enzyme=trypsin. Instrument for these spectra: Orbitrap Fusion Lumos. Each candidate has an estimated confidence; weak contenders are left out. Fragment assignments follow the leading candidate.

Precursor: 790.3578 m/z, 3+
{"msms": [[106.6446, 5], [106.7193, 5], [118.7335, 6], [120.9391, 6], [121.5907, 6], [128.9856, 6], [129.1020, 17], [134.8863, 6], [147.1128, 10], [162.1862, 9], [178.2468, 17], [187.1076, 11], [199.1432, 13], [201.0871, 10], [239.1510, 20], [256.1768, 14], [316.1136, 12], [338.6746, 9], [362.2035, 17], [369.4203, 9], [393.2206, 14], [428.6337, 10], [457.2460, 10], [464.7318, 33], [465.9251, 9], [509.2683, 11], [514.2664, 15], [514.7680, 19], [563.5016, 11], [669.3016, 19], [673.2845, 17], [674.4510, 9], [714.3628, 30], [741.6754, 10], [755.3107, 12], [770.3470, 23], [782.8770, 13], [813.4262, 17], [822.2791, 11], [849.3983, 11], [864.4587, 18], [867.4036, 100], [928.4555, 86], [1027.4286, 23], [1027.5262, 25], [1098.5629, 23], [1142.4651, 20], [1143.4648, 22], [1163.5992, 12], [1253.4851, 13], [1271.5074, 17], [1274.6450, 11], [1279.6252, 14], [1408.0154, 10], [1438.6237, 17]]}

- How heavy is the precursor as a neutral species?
  Computed: 2368.052 Da. Method: (m/z − 1.00728) × 3.

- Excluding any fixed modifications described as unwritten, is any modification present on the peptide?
  Yes, the following: oxidation on M5, carbamidomethylation on C13 and carbamidomethylation on C16.

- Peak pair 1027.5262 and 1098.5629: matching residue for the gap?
  A difference of 71.0367 is observed; it matches alanine (A), residue mass 71.0371.

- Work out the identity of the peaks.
  y1 = 147.1128; y4 = 362.2035; y5 = 509.2683; y6 = 669.3016; y7 = 770.3470; y8 = 867.4036; y9 = 1027.4286; y10 = 1142.4651; y11 = 1271.5074; b2 = 256.1768; b6 = 714.3628; b7 = 813.4262; b8 = 928.4555; b8^2 = 464.7318; b9 = 1027.5262; b9^2 = 514.2664; b10 = 1098.5629; y1-H2O = 129.1020; y2-NH3 = 187.1076; y8-H2O = 849.3983; y11-H2O = 1253.4851; b2-NH3 = 239.1510; b8-CH4SO = 864.4587; b11-CH4SO = 1163.5992; internal AE = 201.0871; internal AED = 316.1136; internal PVM(ox)DVD = 673.2845; b9^2 iso1 = 514.7680; y10 iso1 = 1143.4648

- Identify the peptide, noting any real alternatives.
  VRPVM(ox)DVDVAEDC(cam)PTC(cam)FGTGK, probability 99%

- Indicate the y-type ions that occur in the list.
  y1, y4, y5, y6, y7, y8, y9, y10 and y11.

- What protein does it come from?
  Ribonuclease E/G (CTM59_01090, A0A2M8TLG5), residues 413 to 433; it is shared, with other genes numbering 7.